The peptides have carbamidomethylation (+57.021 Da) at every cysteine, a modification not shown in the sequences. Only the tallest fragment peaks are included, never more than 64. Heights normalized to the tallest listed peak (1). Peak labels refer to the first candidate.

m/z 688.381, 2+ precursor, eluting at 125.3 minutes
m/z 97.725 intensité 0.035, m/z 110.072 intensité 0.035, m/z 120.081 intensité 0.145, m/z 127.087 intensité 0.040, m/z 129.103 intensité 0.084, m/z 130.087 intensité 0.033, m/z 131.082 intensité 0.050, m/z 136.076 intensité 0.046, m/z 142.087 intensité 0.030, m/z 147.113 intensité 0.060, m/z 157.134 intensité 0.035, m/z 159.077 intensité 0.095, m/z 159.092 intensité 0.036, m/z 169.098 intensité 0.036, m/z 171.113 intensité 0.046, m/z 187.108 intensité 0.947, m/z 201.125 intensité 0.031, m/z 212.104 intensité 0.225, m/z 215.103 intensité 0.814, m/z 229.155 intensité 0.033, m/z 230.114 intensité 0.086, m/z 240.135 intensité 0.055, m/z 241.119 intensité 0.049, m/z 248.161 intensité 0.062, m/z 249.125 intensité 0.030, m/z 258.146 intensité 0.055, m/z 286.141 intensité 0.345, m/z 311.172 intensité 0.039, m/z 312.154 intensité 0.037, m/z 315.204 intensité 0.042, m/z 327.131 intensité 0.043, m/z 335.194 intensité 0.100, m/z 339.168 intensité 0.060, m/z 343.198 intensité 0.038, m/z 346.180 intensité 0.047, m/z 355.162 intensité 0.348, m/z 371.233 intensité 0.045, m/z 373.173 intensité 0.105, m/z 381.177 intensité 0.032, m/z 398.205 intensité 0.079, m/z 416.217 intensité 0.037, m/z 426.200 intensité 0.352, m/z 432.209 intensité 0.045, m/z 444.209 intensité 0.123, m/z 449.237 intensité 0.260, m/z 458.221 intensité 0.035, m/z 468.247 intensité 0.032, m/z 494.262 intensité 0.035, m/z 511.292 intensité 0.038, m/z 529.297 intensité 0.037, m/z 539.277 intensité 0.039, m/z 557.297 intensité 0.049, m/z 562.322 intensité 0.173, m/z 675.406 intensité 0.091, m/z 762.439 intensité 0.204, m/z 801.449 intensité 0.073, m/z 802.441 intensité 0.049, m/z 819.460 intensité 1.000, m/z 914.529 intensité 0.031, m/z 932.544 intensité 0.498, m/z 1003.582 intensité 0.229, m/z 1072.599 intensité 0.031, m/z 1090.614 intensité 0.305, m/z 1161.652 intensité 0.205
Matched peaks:
| m/z | ion |
|---|---|
| 147.113 | y1 |
| 248.161 | y2 |
| 335.194 | y3 |
| 449.237 | y4 |
| 562.322 | y5 |
| 675.406 | y6 |
| 762.439 | y7 |
| 819.460 | y8 |
| 932.544 | y9 |
| 1003.582 | y10 |
| 1090.614 | y11 |
| 1161.652 | y12 |
| 215.103 | b2 |
| 286.141 | b3 |
| 373.173 | b4 |
| 444.209 | b5 |
| 557.297 | b6 |
| 129.103 | y1-H2O |
| 130.087 | y1-NH3 |
| 432.209 | y4-NH3 |
| 801.449 | y8-H2O |
| 802.441 | y8-NH3 |
| 914.529 | y9-H2O |
| 1072.599 | y11-H2O |
| 355.162 | b4-H2O |
| 426.200 | b5-H2O |
| 187.108 | a2 |
| 258.146 | a3 |
| 416.217 | a5 |
| 529.297 | a6 |
| 131.082 | int. AS-CO |
| 159.077 | int. AS |
| 171.113 | int. VA |
| 201.125 | int. SL |
| 212.104 | int. ASA-H2O |
| 230.114 | int. ASA |
| 343.198 | int. ASAL |
| 371.233 | int. LGSL |
Top hit: DVASALGSLINSTK [99%]
Monoisotopic mass: 1374.7355 Da
Bond coverage: 12 of 13
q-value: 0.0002
From protein: Talin (NEMVEDRAFT_v1g159935, A7RL15)
Position in protein: 2106-2119
Observed mass: 1374.747 Da
Residues whose order the peaks leave open: D1-V2

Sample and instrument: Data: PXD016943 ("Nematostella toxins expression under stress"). The sample derives from Nematostella vectensis. The study asks how abiotic stress affects venom (toxin) production in the sea anemone Nematostella vectensis from populations along a latitudinal cline. For proteomics, female polyps from a Massachusetts and a North Carolina population were exposed to a combined stress (heat, salinity, UV) or kept at control conditions, and their proteomes were compared by label-free quantification, with control and stress samples run in pairs and technical triplicates. The sample: material: whole polyps (3 females pooled); strain: North Carolina population; treatment: control (20 °C, normal conditions). Cleavage enzyme: trypsin. Fragmentation by HCD; spectra measured on Q Exactive.